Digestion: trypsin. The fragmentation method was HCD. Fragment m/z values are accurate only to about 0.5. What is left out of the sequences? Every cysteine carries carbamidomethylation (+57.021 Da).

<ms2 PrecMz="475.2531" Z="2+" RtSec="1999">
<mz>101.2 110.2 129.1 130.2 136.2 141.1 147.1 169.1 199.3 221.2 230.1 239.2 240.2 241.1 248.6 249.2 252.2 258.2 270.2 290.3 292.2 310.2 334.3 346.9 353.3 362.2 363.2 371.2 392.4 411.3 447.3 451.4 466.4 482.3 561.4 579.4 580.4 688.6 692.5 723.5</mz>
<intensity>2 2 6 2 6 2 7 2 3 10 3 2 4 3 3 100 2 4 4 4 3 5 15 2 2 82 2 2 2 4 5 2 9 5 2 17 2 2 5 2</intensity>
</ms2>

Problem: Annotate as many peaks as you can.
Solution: 147.1 -> y1 +K, 310.2 -> y2 +Y, 411.3 -> y3 +T, 482.3 -> y4 +A, 579.4 -> y5 +P, 290.3 -> y5(2+), 692.5 -> y6 +L, 346.9 -> y6(2+), 258.2 -> b2 +QE, 371.2 -> b3 +L, 129.1 -> y1-18, 292.2 -> y2-18, 561.4 -> y5-18, 240.2 -> b2-18, 353.3 -> b3-18, 451.4 -> b4-17, 101.2 -> a1, 230.1 -> a2, 466.4 -> p-18(2+), 136.2 -> Imm-Y, 580.4 -> y5 13C

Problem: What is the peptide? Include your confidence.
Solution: QELPATYK (prob. 99%)